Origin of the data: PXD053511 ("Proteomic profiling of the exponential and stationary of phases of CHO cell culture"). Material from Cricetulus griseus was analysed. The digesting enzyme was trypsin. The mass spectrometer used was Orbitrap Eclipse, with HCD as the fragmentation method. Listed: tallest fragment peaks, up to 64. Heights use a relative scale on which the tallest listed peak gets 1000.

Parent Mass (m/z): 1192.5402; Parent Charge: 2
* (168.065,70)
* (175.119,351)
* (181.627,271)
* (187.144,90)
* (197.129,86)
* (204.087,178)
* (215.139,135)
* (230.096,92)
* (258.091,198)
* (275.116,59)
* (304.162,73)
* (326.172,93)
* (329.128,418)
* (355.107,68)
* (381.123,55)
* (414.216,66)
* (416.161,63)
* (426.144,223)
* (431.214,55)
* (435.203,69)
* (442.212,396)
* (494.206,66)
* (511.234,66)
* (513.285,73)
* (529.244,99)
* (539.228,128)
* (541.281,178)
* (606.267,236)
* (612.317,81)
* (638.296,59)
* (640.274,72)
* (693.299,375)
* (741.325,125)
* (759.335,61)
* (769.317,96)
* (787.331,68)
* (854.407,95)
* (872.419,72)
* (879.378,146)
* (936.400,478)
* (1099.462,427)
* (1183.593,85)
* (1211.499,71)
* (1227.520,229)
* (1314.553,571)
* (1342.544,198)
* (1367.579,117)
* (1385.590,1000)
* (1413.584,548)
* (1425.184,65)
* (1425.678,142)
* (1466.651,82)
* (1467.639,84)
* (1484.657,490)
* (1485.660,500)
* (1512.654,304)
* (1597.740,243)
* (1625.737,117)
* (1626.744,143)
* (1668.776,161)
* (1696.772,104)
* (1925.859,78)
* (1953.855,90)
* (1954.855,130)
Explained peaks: y1 175.119; y2 304.162; y3 435.203; y5 606.267; y6 693.299; y7 879.378; y8 936.400; y9 1099.462; y10 1227.520; y11 1342.544; y12 1413.584; y13 1512.654; y14 1625.737; y15 1696.772; y17 1953.855; b2 215.139; b4 431.214; b7 759.335; b8 872.419; b2-H2O 197.129; b3-H2O 326.172; b7-H2O 741.325; b8-H2O 854.407; a2 187.144; PC(+57.02)A internal 329.128; SPC(+57.02)A internal 416.161; PC(+57.02)AL internal 442.212; YGWS internal 494.206; PC(+57.02)ALV internal 541.281; PC(+57.02)ALVA internal 612.317; y14 isotope 1626.744; y17 isotope 1954.855
Likeliest peptide: LTESPC(+57.02)ALVAS(+27.99)QYGWSGNMER
How sure: 0.55
Not ruled out: LTES(+27.99)PC(+57.02)ALVASQYGWSGNMER (0.10)
Observed mass: 2383.066 Da